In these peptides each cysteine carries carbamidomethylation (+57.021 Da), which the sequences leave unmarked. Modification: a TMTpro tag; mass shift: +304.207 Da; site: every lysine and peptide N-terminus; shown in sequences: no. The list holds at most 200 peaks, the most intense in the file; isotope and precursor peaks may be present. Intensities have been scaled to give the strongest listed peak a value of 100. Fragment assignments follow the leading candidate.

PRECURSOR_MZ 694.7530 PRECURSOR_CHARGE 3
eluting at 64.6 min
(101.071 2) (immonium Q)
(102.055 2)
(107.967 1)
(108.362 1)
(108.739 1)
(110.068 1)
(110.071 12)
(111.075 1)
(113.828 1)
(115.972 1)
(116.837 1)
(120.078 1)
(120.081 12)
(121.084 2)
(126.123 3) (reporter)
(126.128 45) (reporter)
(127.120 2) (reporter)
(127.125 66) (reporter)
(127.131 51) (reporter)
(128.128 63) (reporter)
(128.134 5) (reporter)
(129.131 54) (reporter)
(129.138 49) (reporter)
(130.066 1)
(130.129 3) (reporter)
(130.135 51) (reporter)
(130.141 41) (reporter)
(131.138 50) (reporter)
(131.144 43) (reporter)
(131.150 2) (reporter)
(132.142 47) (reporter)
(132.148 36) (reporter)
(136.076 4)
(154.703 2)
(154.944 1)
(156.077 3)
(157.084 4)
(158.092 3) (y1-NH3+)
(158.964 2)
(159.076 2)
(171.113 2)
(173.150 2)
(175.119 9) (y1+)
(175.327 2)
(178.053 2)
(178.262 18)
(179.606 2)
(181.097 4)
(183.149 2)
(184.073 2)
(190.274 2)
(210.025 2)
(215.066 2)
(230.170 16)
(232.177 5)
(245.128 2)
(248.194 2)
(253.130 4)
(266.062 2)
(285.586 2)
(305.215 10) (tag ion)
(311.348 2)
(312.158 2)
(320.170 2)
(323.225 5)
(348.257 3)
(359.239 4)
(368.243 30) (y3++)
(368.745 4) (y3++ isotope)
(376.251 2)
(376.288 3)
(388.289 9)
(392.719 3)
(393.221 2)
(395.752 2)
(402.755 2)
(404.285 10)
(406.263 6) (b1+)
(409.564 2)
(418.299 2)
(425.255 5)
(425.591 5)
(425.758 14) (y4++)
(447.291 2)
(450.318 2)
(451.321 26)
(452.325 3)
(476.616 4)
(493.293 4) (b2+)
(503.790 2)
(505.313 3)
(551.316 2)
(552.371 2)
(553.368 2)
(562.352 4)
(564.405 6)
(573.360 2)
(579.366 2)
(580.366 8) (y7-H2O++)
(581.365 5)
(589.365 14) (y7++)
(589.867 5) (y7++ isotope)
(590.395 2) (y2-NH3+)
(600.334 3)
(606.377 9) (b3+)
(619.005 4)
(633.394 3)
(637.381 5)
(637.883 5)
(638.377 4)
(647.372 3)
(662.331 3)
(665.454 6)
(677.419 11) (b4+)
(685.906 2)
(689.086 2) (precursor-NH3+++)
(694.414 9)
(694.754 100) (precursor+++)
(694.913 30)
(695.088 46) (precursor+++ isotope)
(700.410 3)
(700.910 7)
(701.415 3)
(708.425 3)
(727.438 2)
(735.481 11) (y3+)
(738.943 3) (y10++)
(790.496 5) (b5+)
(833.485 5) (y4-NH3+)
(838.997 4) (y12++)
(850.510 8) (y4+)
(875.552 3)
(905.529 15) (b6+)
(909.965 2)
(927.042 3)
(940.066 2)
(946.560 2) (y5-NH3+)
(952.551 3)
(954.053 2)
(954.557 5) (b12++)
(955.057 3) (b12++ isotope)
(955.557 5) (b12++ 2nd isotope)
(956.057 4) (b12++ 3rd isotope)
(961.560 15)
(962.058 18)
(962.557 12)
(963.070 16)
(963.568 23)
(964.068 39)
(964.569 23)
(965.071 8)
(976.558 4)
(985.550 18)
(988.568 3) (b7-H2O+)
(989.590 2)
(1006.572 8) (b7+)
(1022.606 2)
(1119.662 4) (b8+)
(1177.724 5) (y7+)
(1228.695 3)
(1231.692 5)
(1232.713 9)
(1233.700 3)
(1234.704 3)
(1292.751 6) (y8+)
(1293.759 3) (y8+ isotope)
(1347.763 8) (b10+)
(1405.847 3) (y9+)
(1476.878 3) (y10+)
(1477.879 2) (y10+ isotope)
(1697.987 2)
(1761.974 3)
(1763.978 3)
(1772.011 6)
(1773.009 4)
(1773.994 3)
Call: TSIAIDTIIN(+0.98)QKR
Chance of being right: 0.99
Elemental formula: C79[13C]14H162N20[15N]4O28
Mass error: +1.4 ppm
Intensity explained: 63%
Backbone bonds with an ion: 11 of 12
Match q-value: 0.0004
Neutral mass: 2081.237 Da
Order taken from the database: Q11-K12

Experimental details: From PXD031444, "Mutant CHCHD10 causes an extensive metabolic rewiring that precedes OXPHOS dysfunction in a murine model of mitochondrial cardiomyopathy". The biological source of the sample is Mus musculus. Cleaved with trypsin. Fragmentation was carried out by HCD, with Orbitrap Fusion Lumos as the instrument.